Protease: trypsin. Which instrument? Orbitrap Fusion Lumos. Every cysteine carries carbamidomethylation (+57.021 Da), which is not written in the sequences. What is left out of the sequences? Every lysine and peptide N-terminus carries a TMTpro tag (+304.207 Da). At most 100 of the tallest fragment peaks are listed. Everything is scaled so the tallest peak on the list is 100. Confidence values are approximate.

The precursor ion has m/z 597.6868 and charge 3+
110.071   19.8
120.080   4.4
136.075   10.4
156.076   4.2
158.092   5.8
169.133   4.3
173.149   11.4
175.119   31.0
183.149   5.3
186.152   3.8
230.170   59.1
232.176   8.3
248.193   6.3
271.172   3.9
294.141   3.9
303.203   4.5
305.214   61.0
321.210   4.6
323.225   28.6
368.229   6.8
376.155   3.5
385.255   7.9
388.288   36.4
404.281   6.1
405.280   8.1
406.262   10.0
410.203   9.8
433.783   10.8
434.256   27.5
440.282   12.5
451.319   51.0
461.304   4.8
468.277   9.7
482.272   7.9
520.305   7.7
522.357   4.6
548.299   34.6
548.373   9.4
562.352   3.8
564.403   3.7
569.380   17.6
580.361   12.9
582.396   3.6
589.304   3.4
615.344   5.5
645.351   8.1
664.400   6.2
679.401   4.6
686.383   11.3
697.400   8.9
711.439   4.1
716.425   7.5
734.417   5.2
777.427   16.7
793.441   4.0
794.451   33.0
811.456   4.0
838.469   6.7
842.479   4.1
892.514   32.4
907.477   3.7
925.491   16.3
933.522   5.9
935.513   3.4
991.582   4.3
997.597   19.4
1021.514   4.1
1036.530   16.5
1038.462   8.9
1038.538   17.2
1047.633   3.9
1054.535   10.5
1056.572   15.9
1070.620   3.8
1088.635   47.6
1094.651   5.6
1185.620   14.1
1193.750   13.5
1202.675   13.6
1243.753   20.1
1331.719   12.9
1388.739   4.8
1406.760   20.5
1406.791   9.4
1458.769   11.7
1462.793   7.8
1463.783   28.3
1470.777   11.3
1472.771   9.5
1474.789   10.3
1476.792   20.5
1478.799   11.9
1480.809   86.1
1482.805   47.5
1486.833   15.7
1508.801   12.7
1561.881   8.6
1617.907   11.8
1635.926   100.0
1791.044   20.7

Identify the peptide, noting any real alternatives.
KEMPPTNPIR
Reliability: confident
Could also be: none in contention

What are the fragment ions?
158.092 (y1-NH3), 175.119 (y1), 271.172 (y2-NH3), 305.214 (cleaved tag), 368.229 (y3-NH3), 385.255 (y3), 433.783 (b2^2), 482.272 (y4-NH3), 697.400 (y6), 777.427 (y7-NH3), 794.451 (y7), 907.477 (y8-H2O), 925.491 (y8), 997.597 (b3), 1036.530 (y9-H2O), 1054.535 (y9), 1094.651 (b4), 1406.791 (b7), 1486.833 (b8-NH3), 1791.044 (precursor)

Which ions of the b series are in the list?
b2, b3, b4 and b7.

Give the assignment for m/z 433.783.
m/z 433.783 corresponds to b2^2, i.e. the first 2 residues (KE), charge 2+.

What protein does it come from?
14-3-3 protein sigma (Sfn, O70456), residues 160 to 169.

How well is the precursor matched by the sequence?
With a calculated m/z of 597.6863, the error comes to +0.9 ppm.